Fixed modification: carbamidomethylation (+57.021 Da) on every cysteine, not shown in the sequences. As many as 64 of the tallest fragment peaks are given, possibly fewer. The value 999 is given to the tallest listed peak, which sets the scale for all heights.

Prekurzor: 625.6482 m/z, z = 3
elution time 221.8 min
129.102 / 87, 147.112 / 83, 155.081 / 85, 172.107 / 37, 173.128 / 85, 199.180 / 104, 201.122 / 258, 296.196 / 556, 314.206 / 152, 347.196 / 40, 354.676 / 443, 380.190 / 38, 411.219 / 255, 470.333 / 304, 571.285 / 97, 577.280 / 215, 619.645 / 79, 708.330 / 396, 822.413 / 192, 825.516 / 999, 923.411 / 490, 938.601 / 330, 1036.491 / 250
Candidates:
1) QAFIEHLISQMTEAEK, 90%
Mods: none | Formula: C82H131N21O27S | Calculated mass: 1873.9244 Da | Source protein: Periplasmic beta-glucosidase (bglX, Q88N13) | Protein's organism: Pseudomonas putida | Measured neutral mass: 1873.923 Da | Order taken from the database: Q1-L7, S9-Q10, T12-E13, A14-E15
Assigned peaks: 147.112 is y1 | 347.196 is y3 | 577.280 is y5 | 708.330 is y6 | 923.411 is y8 | 1036.491 is y9 | 129.102 is y1-H2O | 571.285 is b5-H2O | 354.676 is b6-H2O++ | 822.413 is b7-NH3 | 411.219 is b7-H2O++ | 172.107 is a2 | 619.645 is prec-H2O+++ | 380.190 is int(IEH)
Looks chimeric with: LSLLGANLPLLK, 2+, precursor 626.40. Ions: 201.122 is b2 | 314.206 is b3 | 470.333 is y4 | 825.516 is y8 | 938.601 is y9

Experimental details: The sample was sourced from Pseudomonas putida KT2440. The sample: strain: PaW85 (KT2440 isogenic); material: whole cells; genotype: rluA deletion; medium: M9 glucose + casamino acids; time: mid-log phase. The digest was prepared with trypsin. Spectra from LTQ Orbitrap XL.